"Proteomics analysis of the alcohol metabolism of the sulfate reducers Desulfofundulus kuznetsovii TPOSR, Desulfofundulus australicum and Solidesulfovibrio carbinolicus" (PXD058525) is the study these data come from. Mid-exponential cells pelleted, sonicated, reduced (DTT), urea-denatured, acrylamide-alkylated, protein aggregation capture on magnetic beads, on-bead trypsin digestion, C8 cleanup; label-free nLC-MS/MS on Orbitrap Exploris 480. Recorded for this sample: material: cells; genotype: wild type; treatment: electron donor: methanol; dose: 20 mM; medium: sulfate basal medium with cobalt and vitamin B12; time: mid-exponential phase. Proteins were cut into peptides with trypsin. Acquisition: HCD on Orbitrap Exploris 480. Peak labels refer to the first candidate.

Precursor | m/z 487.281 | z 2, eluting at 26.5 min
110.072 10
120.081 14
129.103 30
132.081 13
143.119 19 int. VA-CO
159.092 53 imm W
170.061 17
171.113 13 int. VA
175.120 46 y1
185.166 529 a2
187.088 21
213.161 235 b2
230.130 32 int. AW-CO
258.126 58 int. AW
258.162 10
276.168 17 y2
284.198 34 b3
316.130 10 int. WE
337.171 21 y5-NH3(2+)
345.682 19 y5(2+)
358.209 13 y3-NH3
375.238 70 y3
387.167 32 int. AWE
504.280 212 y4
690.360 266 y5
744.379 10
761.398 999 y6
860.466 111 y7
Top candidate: LVAWEVTR
Confidence: high
PTMs: none
Formula: C45H72N12O12
Monoisotopic mass: 972.5393 Da
Matched intensity: 96%
Source protein: Heme b synthase (ahbD, A0A4P6HQJ7)
Neutral mass: 972.547 Da